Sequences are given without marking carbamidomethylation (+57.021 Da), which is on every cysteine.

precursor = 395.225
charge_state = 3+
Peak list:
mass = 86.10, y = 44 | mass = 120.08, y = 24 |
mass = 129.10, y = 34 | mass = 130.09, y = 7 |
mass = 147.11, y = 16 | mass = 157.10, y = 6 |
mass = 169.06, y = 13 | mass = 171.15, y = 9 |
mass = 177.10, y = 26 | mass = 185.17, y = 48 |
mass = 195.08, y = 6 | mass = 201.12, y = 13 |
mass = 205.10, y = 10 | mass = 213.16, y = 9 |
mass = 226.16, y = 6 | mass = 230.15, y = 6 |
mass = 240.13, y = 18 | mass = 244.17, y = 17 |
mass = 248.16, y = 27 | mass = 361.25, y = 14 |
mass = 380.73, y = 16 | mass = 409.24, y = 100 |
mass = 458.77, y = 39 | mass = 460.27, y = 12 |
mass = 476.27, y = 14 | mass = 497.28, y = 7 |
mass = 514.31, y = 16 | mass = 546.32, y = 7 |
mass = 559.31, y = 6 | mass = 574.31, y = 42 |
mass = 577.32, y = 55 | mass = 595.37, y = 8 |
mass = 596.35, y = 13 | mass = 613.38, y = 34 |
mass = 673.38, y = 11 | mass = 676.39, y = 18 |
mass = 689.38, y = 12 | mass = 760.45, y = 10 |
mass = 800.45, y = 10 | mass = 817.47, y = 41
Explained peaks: 147.11 [y1] | 244.17 [y2] | 514.31 [y4] | 613.38 [y5] | 760.45 [y6] | 380.73 [y6(2+)] | 817.47 [y7] | 409.24 [y7(2+)] | 458.77 [y8(2+)] | 169.06 [b2] | 129.10 [y1-18] | 130.09 [y1-17] | 226.16 [y2-18] | 497.28 [y4-17] | 596.35 [y5-17] | 800.45 [y7-17] | 240.13 [a3] | 157.10 [int GV] | 177.10 [int GF-28] | 205.10 [int GF] | 460.27 [int GFVR] | 120.08 [imm. F]
Putative peptide: [Glu->pyro-Glu]-EGVVGFVRNPK
Certainty: almost certain
Mods: cyclisation to pyroglutamate on the N-terminus
Formula: C54H86N16O14
Backbone bonds with an ion: 8 of 10
Observed mass: 1182.653 Da
Order not fixed by the main ion series: E1-G2, R8-N9

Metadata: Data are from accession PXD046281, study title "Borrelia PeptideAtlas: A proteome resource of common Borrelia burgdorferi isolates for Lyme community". The sample was taken from Borreliella burgdorferi. Sample details: run type: fraction series; strain: B31-5A4; extract: total proteome, high pH reversed-phase fractionation; fraction: fraction 8.